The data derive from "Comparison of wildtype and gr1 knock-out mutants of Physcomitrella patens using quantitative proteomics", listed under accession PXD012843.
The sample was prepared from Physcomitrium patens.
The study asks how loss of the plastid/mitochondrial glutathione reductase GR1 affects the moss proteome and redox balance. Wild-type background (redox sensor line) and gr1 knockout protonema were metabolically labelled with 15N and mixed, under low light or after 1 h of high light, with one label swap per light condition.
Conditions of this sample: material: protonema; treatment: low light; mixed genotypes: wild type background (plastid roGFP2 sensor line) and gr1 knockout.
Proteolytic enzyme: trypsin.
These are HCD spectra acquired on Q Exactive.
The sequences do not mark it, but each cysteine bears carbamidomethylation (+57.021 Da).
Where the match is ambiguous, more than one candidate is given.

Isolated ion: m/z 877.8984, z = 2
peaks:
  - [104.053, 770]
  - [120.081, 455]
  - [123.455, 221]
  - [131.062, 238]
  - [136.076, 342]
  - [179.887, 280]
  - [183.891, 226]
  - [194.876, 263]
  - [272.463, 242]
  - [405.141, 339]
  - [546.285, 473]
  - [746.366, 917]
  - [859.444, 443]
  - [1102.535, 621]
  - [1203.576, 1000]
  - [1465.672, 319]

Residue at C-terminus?
It is arginine (R).

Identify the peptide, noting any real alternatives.
TGMDFTDQIAELEER
Estimated probability: 95%

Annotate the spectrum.
ion	m/z
imm. M	104.05
imm. F	120.08
b4	405.14
y4	546.29
y6	746.37
y7	859.44
y9	1102.54
y10	1203.58
y12	1465.67

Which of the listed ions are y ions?
y4, y6, y7, y9, y10 and y12.

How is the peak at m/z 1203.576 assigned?
m/z 1203.576 = y10; the last 10 residues (TDQIAELEER), charge 1+.

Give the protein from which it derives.
acetyl-CoA carboxytransferase (LOC112275096, A0A2K1IMA2), residues 119 to 133; the same sequence is also encoded elsewhere (other genes: 1).